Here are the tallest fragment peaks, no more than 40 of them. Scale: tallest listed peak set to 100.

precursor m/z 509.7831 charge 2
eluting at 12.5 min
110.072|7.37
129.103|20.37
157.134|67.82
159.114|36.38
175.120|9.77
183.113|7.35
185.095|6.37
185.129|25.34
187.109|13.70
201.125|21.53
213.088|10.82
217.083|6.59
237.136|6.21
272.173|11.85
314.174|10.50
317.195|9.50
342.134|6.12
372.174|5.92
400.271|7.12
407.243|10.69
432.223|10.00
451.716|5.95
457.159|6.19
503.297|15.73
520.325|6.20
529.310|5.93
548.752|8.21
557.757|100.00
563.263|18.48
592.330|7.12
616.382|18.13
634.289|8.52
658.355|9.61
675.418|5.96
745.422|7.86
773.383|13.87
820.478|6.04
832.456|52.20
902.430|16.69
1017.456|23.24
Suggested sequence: SVSEITQVR
Est. probability: 99%
Modified residues: none
Monoisotopic mass: 1017.5455 Da
Matched intensity: 24%
Bonds covered: 5 of 8
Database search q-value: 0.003
From protein: Coat F domain (DEACI_2870, A0A8S0XYI2)
Location: 68-76
Protein's organism: Acididesulfobacillus acetoxydans
Termini: one end was not made by the enzyme
Order not fixed by the main ion series: S1-V2, T6-V8
Fragment ions: 175.120: y1, 503.297: y4, 616.382: y5, 745.422: y6, 832.456: y7, 187.109: b2, 159.114: a2

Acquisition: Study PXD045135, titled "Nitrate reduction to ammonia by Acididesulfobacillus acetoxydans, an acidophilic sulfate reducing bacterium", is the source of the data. The sample originates from Acididesulfobacillus acetoxydans. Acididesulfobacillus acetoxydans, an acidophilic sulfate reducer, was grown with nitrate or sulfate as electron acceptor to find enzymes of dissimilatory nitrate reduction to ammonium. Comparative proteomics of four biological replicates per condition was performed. The sample: strain: DSM 29876; material: cells; medium: anoxic basal medium with glycerol and yeast extract; time: mid-exponential phase; treatment: nitrate as electron acceptor (20 mM nitrate). The proteins underwent trypsin digestion. Tandem mass spectra were obtained on Orbitrap Exploris 480 by means of HCD fragmentation.